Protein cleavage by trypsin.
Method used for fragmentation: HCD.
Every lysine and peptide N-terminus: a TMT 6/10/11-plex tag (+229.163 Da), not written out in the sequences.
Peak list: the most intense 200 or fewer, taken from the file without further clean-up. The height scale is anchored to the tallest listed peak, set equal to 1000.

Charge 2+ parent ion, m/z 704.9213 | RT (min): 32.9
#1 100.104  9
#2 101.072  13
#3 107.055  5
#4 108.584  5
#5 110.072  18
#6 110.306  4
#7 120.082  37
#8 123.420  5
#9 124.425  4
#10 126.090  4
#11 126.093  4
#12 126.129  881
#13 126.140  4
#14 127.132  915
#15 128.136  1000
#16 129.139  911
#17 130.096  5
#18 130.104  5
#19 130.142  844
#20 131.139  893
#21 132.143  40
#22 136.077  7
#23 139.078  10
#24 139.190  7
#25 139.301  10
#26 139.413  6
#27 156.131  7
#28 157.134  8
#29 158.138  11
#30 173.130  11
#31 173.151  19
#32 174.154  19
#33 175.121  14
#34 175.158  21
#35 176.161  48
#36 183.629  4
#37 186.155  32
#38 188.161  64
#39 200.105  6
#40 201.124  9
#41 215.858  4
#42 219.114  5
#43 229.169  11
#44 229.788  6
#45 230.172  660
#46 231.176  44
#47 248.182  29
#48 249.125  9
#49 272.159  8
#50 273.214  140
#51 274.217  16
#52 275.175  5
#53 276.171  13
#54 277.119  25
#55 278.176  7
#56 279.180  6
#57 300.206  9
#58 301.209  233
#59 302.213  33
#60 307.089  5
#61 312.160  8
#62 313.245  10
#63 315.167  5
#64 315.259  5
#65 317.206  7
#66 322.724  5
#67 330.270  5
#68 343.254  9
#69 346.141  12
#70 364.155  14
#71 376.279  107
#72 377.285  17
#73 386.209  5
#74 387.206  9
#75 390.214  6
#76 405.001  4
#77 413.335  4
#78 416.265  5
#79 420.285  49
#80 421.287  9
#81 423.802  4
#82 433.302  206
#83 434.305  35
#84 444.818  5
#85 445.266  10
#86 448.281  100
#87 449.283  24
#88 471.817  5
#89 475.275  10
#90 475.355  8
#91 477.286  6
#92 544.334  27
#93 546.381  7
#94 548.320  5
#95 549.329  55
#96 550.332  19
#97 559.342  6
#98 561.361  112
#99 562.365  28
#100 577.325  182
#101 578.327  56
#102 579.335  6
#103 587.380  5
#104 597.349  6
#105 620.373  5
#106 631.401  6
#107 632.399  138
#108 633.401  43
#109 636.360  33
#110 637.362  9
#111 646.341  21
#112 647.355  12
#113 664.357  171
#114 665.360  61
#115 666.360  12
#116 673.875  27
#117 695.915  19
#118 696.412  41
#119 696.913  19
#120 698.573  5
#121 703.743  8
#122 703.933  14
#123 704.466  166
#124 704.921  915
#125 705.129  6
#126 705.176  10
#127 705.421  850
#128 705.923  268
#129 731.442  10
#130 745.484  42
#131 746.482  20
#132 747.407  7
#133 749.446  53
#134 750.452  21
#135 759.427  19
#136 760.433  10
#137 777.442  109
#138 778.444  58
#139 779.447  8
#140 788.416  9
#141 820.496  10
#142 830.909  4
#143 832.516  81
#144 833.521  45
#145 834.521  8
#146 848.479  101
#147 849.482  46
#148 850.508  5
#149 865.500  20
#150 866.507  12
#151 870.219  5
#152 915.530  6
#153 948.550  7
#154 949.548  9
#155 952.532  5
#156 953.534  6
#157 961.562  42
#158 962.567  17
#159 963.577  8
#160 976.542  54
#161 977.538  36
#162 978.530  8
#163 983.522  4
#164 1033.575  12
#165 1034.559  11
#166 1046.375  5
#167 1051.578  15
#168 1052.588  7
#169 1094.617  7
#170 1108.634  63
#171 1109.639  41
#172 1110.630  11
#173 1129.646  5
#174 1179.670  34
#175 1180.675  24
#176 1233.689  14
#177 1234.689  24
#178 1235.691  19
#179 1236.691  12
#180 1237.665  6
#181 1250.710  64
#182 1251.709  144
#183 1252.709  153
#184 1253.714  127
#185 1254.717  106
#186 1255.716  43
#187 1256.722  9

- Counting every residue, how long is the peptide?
  Peptide length = 9 residues.

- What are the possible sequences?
  - AFESLAQGK, 0.99

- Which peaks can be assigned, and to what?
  [(101.072, "imm(Q)"), (120.082, "imm(F)"), (126.129, "tag reporter"), (127.132, "tag reporter"), (128.136, "tag reporter"), (129.139, "tag reporter"), (130.142, "tag reporter"), (131.139, "tag reporter"), (132.143, "tag reporter isotope"), (173.130, "int SL-CO"), (200.105, "int AQ"), (201.124, "int SL"), (230.172, "tag ion"), (231.176, "tag ion isotope"), (249.125, "int FE-CO"), (273.214, "a1"), (274.217, "a1 isotope"), (277.119, "int FE"), (301.209, "b1"), (302.213, "b1 isotope"), (346.141, "int FES-H2O"), (364.155, "int FES"), (376.279, "y1"), (377.285, "y1 isotope"), (420.285, "a2"), (421.287, "a2 isotope"), (433.302, "y2"), (434.305, "y2 isotope"), (448.281, "b2"), (449.283, "b2 isotope"), (544.334, "y3-NH3"), (549.329, "a3"), (550.332, "a3 isotope"), (561.361, "y3"), (562.365, "y3 isotope"), (577.325, "b3"), (578.327, "b3 isotope"), (579.335, "b3 2nd isotope"), (632.399, "y4"), (633.401, "y4 isotope"), (636.360, "a4"), (637.362, "a4 isotope"), (646.341, "b4-H2O"), (664.357, "b4"), (665.360, "b4 isotope"), (666.360, "b4 2nd isotope"), (695.915, "precursor-H2O 2+"), (696.412, "precursor-NH3 2+"), (696.913, "precursor-NH3 2+ isotope"), (704.921, "precursor 2+"), (705.421, "precursor 2+ isotope"), (705.923, "precursor 2+ 2nd isotope"), (745.484, "y5"), (746.482, "y5 isotope"), (749.446, "a5"), (750.452, "a5 isotope"), (759.427, "b5-H2O"), (760.433, "b5-H2O isotope"), (777.442, "b5"), (778.444, "b5 isotope"), (779.447, "b5 2nd isotope"), (832.516, "y6"), (833.521, "y6 isotope"), (834.521, "y6 2nd isotope"), (848.479, "b6"), (849.482, "b6 isotope"), (948.550, "a7"), (961.562, "y7"), (962.567, "y7 isotope"), (963.577, "y7 2nd isotope"), (976.542, "b7"), (977.538, "b7 isotope"), (1108.634, "y8"), (1109.639, "y8 isotope")]

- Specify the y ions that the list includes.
  y1, y2, y3, y4, y5, y6, y7 and y8.

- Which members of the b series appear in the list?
  b1, b2, b3, b4, b5, b6 and b7.